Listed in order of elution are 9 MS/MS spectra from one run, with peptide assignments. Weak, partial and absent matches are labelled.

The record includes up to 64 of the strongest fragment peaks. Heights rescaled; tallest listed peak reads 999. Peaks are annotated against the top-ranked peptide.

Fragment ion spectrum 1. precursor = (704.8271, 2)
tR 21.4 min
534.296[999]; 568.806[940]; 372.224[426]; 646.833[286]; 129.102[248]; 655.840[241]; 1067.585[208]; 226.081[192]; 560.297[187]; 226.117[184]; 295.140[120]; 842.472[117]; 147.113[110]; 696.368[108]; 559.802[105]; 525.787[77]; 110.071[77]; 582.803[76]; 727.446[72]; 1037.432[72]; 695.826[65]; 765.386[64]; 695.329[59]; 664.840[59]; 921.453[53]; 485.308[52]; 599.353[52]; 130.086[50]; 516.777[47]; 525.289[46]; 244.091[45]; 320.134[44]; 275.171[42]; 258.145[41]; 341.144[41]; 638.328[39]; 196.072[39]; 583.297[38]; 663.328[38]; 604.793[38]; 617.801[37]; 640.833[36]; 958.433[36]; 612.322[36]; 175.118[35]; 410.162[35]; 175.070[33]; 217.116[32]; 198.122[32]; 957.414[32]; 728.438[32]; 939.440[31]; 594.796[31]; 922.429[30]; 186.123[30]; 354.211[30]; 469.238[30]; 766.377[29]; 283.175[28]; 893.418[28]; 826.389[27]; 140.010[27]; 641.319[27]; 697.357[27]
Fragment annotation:
y1 +K	147.113
y2 +Q	275.171
y3 +P	372.224
y4 +L	485.308
y5 +N	599.353
y6 +K	727.446
y7 +D	842.472
y9 +PQ	1067.585
y9++	534.296
y10++ +S[Phospho]	617.801
b2 +SS	175.070
b9	1037.432
y1-H2O	129.102
y1-NH3	130.086
y2-NH3	258.145
y3-H2O	354.211
y9-H2O++	525.289
y9-NH3++	525.787
y10-H3PO4++	568.806
y11-H3PO4++	612.322
b3-H3PO4	244.091
b4-H3PO4	341.144
p-H3PO4++	655.840
p-H2O++	695.826
internal PQ-CO	198.122
internal PQ	226.117
internal PQDK	469.238
internal PQDKNL	696.368
Interpretation: SSS[Phospho]PQDKNLPQK, very high, 99%

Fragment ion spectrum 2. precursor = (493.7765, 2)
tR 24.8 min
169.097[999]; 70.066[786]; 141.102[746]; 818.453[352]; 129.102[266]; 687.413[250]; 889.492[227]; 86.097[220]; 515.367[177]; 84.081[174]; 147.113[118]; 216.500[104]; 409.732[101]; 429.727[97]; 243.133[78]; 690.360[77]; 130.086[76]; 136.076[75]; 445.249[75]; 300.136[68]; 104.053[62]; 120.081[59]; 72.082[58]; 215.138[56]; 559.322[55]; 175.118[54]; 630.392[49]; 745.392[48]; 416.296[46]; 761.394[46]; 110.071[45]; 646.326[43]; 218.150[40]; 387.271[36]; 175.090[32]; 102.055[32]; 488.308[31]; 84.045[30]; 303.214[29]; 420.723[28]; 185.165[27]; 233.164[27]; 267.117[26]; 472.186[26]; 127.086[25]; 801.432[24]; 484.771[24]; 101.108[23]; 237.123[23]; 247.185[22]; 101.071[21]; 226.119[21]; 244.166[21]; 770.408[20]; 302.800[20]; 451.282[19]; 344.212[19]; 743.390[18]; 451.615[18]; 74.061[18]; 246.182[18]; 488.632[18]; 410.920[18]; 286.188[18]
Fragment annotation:
y1 +K	147.113
y2 +R	303.214
y3 +L	416.296
y4 +V	515.367
y5 +D	630.392
y6 +G	687.413
y6++	344.212
y7 +M	818.453
y7++	409.732
y8 +A	889.492
y8++	445.249
b2 +PA	169.097
b3 +M	300.136
b5 +GD	472.186
b8++ +VLR	420.723
y1-H2O	129.102
y1-NH3	130.086
y2-NH3	286.188
y7-NH3	801.432
a2	141.102
p-H2O++	484.771
P immonium	70.066
V immonium	72.082
K-NH3 immonium	84.081
L/I immonium	86.097
K immonium	101.108
M immonium	104.053
Interpretation: PAMGDVLRK, very high, 99%

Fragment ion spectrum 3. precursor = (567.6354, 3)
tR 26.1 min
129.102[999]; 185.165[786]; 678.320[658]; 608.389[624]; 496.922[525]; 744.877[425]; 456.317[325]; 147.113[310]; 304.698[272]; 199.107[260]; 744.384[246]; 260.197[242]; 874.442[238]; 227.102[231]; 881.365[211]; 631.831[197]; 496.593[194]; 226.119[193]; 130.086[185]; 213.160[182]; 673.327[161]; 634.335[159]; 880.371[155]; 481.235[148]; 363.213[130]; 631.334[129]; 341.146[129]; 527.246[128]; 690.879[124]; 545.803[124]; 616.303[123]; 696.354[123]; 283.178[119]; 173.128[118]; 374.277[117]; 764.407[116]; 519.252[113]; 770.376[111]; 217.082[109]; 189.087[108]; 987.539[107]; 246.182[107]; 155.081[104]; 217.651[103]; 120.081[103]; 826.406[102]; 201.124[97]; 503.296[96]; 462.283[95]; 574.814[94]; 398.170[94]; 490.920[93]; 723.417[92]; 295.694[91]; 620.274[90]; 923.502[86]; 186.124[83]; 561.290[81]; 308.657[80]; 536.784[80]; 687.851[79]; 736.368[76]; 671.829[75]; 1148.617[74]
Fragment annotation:
y1 +K	147.113
y2 +V	246.182
y3 +K	374.277
y5 +PH	608.389
y5++	304.698
y6 +D	723.417
y10++	545.803
y12++ +N[Deamidated]G	631.831
y13++ +E	696.354
y14++ +P	744.877
y14+++	496.922
b2 +VI	213.160
y1-H2O	129.102
y1-NH3	130.086
y14-NH3++	736.368
a2	185.165
internal GPA	226.119
internal QDP	341.146
internal PHK	363.213
internal PHKV	462.283
Interpretation: VIPEN[Deamidated]GPAAQDPHKVK, moderate, 65% or VIPENGPAAQ[Deamidated]DPHKVK, very low, 15% or something unlisted, very low, 20%
The fragments leave the site open.

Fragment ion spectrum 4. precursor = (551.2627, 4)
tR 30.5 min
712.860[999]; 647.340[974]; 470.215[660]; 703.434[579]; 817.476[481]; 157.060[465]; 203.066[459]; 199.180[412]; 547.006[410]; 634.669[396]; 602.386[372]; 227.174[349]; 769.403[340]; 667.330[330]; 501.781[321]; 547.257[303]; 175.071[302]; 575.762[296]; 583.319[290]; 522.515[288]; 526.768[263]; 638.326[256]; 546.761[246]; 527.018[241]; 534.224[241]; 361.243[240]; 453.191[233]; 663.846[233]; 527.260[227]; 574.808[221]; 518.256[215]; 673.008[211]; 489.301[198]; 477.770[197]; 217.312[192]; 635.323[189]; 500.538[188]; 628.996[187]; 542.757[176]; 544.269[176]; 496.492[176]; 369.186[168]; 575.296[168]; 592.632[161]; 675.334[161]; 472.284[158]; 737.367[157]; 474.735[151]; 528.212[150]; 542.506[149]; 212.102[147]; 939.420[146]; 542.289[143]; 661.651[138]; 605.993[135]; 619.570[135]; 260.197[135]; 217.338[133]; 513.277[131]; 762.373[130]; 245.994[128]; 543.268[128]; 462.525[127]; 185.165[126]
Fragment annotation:
y2 +LK	260.197
y3 +T	361.243
y4 +Q	489.301
y5 +L	602.386
y6 +T	703.434
y7 +N	817.476
y8++ +H	477.770
y10++ +PN	583.319
y15+++	592.632
y16+++ +H	638.326
y17+++ +S	667.330
b2 +SD	203.066
b12+++	462.525
b13+++ +N	500.538
b14+++ +T	534.224
y4-NH3	472.284
y10-NH3++	574.808
b9-H3PO4	939.420
b9-H3PO4++	470.215
b11-H3PO4++	575.762
a2	175.071
p-H3PO4++++	526.768
p-H2O++++	546.761
p-NH3++++	547.006
internal PN	212.102
p-H3PO4++++ M+1	527.018
p-NH3++++ M+1	547.257
Interpretation: SDSHSRSLS[Phospho]PNHNTLQTLK, low, 50% or SDSHSRS[Phospho]LSPNHNTLQTLK, very low, 20% or SDSHS[Phospho]RSLSPNHNTLQTLK, very low, 15% or SDS[Phospho]HSRSLSPNHNTLQTLK, very low, 5%
The fragments leave the site open.

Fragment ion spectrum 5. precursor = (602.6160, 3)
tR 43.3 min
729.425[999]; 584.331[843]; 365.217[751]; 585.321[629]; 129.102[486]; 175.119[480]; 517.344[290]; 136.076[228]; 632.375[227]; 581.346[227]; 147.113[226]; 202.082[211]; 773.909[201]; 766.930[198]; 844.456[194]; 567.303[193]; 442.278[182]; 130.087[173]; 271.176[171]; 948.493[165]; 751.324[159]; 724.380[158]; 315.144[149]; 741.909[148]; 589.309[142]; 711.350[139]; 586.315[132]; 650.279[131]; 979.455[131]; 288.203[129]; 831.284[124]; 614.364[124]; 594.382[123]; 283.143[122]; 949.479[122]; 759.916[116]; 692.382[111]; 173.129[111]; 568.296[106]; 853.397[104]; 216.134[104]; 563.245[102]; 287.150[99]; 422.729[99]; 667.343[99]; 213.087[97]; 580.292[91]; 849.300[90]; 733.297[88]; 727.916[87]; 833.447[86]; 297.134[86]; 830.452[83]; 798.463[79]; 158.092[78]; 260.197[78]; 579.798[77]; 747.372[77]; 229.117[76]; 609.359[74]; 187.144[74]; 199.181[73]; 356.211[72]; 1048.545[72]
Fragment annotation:
y1 +K	147.113
y4 +TLR	517.344
y5 +D	632.375
y6 +P	729.425
y6++	365.217
y7 +D	844.456
y7++	422.729
b2 +SK	216.134
b7	849.300
y1-H2O	129.102
y1-NH3	130.087
y5-H2O	614.364
y6-H2O++	356.211
b6-H3PO4	650.279
b7-H3PO4	751.324
b7-H2O	831.284
Y immonium	136.076
Interpretation: SKS[Phospho]DSYTLDPDTLRK, low, 60% or SKSDS[Phospho]YTLDPDTLRK, very low, 30% or S[Phospho]KSDSYTLDPDTLRK, very low, 5%
The fragments leave the site open.

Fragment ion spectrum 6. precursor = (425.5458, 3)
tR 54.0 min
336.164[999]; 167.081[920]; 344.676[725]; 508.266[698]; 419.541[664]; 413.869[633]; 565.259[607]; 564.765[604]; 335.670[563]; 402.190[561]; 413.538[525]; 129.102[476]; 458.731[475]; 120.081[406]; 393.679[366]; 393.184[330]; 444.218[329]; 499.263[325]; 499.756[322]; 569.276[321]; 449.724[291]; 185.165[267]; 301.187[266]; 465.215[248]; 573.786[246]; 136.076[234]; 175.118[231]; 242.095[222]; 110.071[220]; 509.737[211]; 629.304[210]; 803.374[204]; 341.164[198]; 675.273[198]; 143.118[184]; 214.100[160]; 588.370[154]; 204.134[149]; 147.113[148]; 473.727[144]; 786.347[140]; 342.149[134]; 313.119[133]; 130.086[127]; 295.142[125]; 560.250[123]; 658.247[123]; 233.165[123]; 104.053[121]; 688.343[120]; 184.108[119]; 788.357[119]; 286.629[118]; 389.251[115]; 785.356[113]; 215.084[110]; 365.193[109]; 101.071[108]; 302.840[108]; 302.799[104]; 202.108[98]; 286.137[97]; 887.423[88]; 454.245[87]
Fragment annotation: -
Interpretation: none found

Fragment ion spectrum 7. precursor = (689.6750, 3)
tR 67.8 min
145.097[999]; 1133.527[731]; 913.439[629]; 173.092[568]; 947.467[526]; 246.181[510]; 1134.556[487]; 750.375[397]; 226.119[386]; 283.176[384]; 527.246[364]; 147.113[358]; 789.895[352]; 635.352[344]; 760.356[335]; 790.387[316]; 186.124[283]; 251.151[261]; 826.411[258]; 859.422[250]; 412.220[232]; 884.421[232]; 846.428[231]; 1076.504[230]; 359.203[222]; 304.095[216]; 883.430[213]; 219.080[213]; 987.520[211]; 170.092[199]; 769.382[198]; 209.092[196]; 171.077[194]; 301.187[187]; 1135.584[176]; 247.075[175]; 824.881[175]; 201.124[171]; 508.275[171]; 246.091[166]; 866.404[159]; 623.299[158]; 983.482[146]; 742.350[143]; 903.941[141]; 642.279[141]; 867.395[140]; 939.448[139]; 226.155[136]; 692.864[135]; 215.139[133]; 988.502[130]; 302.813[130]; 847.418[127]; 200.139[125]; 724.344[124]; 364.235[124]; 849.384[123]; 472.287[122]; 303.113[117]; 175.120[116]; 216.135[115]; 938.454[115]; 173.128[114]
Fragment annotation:
y1 +K	147.113
y2 +V	246.181
y4 +FD	508.275
y5 +D	623.299
y6 +H	760.356
y7 +V	859.422
y8 +K	987.520
y13++	789.895
y14++ +L	846.428
y15++ +D	903.941
y16++ +S	947.467
b2 +TA	173.092
y6-H2O	742.350
y16-H2O++	938.454
a2	145.097
Interpretation: TASDLSEDLFKVHDFDVK selected as M+1, very high, 99%

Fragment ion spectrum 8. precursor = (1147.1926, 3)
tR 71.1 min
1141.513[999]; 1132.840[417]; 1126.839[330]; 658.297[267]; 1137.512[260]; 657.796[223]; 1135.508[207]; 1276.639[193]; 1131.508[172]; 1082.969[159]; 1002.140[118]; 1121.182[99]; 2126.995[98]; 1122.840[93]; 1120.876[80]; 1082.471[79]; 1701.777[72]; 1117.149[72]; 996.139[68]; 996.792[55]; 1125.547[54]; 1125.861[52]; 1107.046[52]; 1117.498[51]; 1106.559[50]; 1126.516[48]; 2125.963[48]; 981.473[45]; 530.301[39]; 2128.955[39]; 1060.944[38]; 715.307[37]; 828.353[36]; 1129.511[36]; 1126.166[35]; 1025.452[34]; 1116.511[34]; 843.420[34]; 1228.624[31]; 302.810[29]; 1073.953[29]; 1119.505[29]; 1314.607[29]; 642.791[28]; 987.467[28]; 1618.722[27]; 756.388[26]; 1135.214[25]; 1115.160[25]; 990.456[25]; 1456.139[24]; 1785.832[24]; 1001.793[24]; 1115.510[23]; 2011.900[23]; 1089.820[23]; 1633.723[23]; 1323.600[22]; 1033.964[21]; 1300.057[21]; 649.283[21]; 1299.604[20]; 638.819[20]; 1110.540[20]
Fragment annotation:
y4	530.301
y6 +PE	756.388
y7 +S	843.420
y12	1276.639
y12++	638.819
y13++ +D[Cation:Ca]	715.307
y15++ +PE	828.353
b19++	1082.471
y24-NH3++	1314.607
b19-NH3++	1073.953
p-NH3+++	1141.513
b19++ M+1	1082.969
Interpretation: SSFDQMVSGTSFQRLIPEDGPAAHSPEQVQR, carrying a calcium ion in place of two protons (+37.947 Da) at an undetermined site, low, 40% or something unlisted, low, 60%

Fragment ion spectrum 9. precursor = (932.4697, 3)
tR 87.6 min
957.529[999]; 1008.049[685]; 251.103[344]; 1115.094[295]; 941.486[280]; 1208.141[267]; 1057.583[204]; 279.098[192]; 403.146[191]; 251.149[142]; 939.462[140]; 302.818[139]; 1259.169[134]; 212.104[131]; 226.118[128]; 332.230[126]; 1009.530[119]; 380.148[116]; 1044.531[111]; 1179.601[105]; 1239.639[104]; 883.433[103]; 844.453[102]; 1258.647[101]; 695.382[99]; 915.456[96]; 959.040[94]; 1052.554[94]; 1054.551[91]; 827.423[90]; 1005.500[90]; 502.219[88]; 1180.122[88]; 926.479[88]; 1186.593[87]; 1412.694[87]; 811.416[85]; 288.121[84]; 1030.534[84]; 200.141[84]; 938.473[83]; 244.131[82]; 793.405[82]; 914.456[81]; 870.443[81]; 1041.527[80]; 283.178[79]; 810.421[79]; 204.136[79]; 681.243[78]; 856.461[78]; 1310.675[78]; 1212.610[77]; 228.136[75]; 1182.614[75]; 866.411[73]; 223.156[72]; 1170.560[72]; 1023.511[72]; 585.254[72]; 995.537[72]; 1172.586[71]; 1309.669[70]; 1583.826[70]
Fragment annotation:
y2 +GK	204.136
y3 +K	332.230
y18++	957.529
y19++ +T	1008.049
y20++ +V	1057.583
y21++ +D	1115.094
y22++ +E	1179.601
y23++ +G	1208.141
y24++ +T	1258.647
b2 +DY	279.098
b3 +T	380.148
b6 +GED	681.243
y9-H2O	856.461
a2	251.103
internal TGE	288.121
internal TGED	403.146
Interpretation: DYTGEDVTPENFLAVLRGDAEAVKGK selected as M+1, high, 90%

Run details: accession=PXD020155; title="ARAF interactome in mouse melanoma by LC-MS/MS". This sample is of Mus musculus origin. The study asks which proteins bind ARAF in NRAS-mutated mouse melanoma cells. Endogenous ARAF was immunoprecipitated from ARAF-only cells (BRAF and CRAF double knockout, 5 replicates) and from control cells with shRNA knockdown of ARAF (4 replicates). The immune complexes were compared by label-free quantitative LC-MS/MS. Sample details: strain: NRAS-mutated mouse melanoma cells; material: cultured melanoma cells; medium: HAM F-12 with 10% fetal bovine serum; extract: anti-ARAF immunoprecipitation, on-bead tryptic digest. The protein sample was treated with trypsin for digestion. Mass spectrometer: Q Exactive HF-X. Fragmentation method: HCD.